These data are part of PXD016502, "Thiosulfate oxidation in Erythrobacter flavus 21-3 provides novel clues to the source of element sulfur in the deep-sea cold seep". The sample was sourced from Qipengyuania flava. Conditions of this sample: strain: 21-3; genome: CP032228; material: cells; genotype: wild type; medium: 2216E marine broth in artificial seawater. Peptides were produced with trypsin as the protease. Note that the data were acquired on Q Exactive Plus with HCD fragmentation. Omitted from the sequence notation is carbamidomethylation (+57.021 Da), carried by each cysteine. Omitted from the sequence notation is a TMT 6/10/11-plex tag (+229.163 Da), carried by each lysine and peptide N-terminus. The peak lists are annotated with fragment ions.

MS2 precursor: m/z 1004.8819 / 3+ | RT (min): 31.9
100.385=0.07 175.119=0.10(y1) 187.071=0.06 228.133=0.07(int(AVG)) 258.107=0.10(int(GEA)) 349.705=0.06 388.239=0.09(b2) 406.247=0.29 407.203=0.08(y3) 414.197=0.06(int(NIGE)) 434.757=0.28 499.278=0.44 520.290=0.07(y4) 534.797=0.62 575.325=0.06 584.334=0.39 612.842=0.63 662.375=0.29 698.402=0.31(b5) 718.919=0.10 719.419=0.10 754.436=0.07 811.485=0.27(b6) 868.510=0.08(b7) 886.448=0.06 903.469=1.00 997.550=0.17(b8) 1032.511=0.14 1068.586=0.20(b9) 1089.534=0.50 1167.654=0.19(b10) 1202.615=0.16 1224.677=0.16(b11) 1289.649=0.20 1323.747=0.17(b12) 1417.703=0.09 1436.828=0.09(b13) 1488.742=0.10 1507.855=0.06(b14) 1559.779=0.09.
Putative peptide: GTPVNIGEAVGVIAAQSIGEP[Oxidation]GTQLTMR at M+1
Certainty: 85%
Other contenders: nothing close
Modified residues: oxidation on P21 | Elemental formula: C126[13C]4H220N35[15N]O43S | Cleavages seen: 14 of 27